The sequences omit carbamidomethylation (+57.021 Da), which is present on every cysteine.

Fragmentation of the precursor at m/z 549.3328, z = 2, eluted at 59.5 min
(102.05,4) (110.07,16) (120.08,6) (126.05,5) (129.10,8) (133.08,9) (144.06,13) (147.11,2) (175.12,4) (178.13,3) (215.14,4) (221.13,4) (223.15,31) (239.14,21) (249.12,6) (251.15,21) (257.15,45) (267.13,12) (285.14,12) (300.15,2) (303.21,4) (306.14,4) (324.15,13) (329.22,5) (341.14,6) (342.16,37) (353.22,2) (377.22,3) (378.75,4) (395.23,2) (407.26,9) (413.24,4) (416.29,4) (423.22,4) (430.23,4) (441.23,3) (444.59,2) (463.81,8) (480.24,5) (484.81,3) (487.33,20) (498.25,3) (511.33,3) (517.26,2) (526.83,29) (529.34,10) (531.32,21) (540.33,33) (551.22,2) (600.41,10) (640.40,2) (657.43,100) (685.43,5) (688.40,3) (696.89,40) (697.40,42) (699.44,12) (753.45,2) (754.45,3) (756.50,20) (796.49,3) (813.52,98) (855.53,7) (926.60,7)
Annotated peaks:
147.11: y1
303.21: y2
416.29: y3
487.33: y4
600.41: y5
657.43: y6
329.22: y6^2
756.50: y7
378.75: y7^2
813.52: y8
407.26: y8^2
926.60: y9
463.81: y9^2
285.14: b2
342.16: b3
441.23: b4
498.25: b5
129.10: y1-H2O
796.49: y8-NH3
267.13: b2-H2O
324.15: b3-H2O
423.22: b4-H2O
480.24: b5-H2O
144.06: a1
257.15: a2
413.24: a4
540.33: precursor-H2O^2
102.05: immonium E
Best candidate: (ac)-ELGVGIALRK 0.99
PTMs: acetylation on the N-terminus; Formula: C49H88N14O14; Precursor error: -8.6 ppm; Protein match: Fatty acid-binding protein 5 (FABP5, Q01469); Protein positions: 25-34; Measured neutral mass: 1096.651 Da; Order taken from the database: none

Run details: Source organism: Homo sapiens. Digestion: trypsin. Precursors were fragmented using HCD.